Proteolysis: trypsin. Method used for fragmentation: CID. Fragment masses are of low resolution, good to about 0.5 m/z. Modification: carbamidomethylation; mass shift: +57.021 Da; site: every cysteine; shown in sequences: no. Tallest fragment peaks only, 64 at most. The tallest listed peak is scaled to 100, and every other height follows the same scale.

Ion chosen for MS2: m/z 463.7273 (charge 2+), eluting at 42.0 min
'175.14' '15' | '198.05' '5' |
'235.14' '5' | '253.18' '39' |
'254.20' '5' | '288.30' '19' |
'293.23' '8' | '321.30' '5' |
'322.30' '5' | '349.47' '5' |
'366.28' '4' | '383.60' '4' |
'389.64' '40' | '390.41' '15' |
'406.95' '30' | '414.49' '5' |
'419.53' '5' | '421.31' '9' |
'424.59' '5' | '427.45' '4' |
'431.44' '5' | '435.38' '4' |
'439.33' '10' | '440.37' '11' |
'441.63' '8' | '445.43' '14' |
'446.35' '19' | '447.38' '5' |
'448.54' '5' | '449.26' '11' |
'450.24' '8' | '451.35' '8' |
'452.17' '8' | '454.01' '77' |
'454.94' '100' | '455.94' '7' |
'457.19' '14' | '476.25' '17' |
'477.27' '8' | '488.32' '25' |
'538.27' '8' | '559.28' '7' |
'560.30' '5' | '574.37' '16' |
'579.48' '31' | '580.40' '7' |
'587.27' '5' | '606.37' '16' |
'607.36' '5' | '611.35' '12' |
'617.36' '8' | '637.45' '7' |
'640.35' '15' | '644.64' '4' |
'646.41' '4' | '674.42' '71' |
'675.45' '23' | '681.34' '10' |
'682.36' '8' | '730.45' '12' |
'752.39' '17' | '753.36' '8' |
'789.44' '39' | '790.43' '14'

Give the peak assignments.
y1 175.14, y4 488.32, y5 674.42, y6 789.44, b2 253.18, b3 439.33, b4 538.27, b5 637.45, b6 752.39, b2-H2O 235.14, parent-H2O²⁺ 454.94, y5 isotope 675.45, b6 isotope 753.36, y6 isotope 790.43

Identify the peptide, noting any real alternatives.
1) HDWVVDR [0.99]

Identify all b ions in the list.
b2, b3, b4, b5 and b6.